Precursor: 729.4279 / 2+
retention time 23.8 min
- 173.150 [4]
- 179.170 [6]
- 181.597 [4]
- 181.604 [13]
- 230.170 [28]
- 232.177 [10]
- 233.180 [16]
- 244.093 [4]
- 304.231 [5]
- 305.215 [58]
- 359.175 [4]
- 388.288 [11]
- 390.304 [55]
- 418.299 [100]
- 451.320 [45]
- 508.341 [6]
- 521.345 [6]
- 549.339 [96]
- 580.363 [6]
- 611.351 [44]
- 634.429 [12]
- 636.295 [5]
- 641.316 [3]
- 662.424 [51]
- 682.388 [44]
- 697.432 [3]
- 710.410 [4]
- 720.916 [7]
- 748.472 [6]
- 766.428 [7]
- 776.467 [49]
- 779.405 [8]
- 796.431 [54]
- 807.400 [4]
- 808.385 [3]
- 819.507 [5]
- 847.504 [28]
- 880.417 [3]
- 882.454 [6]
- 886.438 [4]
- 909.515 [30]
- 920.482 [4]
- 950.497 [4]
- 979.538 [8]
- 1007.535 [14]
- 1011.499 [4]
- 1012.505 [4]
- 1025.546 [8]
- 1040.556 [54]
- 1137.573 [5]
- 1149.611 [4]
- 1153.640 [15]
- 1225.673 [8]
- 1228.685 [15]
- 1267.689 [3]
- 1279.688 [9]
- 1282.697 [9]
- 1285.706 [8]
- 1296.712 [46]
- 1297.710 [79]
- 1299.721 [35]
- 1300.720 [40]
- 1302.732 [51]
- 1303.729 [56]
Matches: {"[+304.2071]-IMINAC[+57.0215]K[+304.2071]": 0.99}
Precursor mass error: +1.5 ppm
Explained intensity: 58%
Cleavages seen: 6 of 6
Observed mass: 1456.841 Da
Cleavage: one end was not made by the enzyme
Order not shown by the fragments: none
Ion assignments: 305.215 is cleaved tag; 359.175 is int(MIN); 390.304 is a1; 418.299 is b1; 451.320 is y1; 521.345 is a2; 549.339 is b2; 611.351 is y2; 634.429 is a3; 662.424 is b3; 682.388 is y3; 720.916 is p-NH3++; 748.472 is a4; 776.467 is b4; 779.405 is y4-NH3; 796.431 is y4; 819.507 is a5; 847.504 is b5; 909.515 is y5; 979.538 is a6; 1007.535 is b6; 1040.556 is y6

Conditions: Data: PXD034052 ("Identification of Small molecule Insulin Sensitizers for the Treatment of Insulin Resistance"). Sampled organism(s): Mus musculus. Recorded for this sample: multiplex: pooled TMTpro-16plex channels of mixed experimental conditions. The peptides come from proteins digested with trypsin. Measured on Orbitrap Eclipse (HCD).